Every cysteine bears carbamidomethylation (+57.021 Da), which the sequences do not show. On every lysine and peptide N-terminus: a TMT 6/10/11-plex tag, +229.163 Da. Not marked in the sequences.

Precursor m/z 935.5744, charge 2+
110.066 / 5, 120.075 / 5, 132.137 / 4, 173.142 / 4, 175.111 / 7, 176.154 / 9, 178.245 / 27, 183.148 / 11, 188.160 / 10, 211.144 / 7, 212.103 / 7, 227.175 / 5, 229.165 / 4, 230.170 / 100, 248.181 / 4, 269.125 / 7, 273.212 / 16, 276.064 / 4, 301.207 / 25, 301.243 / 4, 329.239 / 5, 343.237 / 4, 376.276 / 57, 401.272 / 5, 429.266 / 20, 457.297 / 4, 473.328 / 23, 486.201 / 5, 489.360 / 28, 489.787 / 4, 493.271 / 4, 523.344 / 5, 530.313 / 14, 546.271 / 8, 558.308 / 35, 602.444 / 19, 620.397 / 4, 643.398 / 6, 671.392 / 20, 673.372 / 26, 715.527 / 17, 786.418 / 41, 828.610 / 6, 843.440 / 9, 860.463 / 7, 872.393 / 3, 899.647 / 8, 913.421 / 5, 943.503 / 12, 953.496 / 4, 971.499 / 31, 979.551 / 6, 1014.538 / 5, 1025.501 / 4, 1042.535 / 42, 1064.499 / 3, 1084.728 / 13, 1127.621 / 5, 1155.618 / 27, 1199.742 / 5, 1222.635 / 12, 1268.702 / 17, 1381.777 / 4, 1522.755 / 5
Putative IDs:
* AQEIDGQALLLLK	0.99
Mods: only the fixed ones
Elemental formula: C79[13C]8H150N18[15N]2O24
Precursor error: +0.1 ppm
Share of listed intensity explained: 70%
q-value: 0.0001
Identified fragments:
110.066 / 5 "none", 120.075 / 5 "none", 132.137 / 4 "none", 173.142 / 4 "none", 175.111 / 7 "none", 176.154 / 9 "none", 178.245 / 27 "none", 183.148 / 11 "none", 188.160 / 10 "none", 211.144 / 7 "none", 212.103 / 7 "none", 227.175 / 5 "int. LL", 229.165 / 4 "none", 230.170 / 100 "whole tag", 248.181 / 4 "none", 269.125 / 7 "none", 273.212 / 16 "a1", 276.064 / 4 "none", 301.207 / 25 "b1", 301.243 / 4 "none", 329.239 / 5 "none", 343.237 / 4 "none", 376.276 / 57 "y1", 401.272 / 5 "a2", 429.266 / 20 "b2", 457.297 / 4 "none", 473.328 / 23 "none", 486.201 / 5 "none", 489.360 / 28 "y2", 489.787 / 4 "none", 493.271 / 4 "none", 523.344 / 5 "none", 530.313 / 14 "a3", 546.271 / 8 "none", 558.308 / 35 "b3", 602.444 / 19 "y3", 620.397 / 4 "none", 643.398 / 6 "a4", 671.392 / 20 "b4", 673.372 / 26 "none", 715.527 / 17 "y4", 786.418 / 41 "b5", 828.610 / 6 "y5", 843.440 / 9 "b6", 860.463 / 7 "none", 872.393 / 3 "none", 899.647 / 8 "y6", 913.421 / 5 "none", 943.503 / 12 "a7", 953.496 / 4 "b7-H2O", 971.499 / 31 "b7", 979.551 / 6 "none", 1014.538 / 5 "a8", 1025.501 / 4 "b8-NH3", 1042.535 / 42 "b8", 1064.499 / 3 "none", 1084.728 / 13 "y8", 1127.621 / 5 "a9", 1155.618 / 27 "b9", 1199.742 / 5 "none", 1222.635 / 12 "none", 1268.702 / 17 "b10", 1381.777 / 4 "b11", 1522.755 / 5 "none"

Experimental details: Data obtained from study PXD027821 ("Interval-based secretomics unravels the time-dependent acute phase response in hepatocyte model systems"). This one is from Homo sapiens. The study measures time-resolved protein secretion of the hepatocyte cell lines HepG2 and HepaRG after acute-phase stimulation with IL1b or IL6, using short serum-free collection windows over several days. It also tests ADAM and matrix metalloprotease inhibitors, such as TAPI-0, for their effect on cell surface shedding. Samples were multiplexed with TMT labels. Sample details: material: secretome (cell culture supernatant). The proteins underwent trypsin digestion. Data were collected on Q Exactive.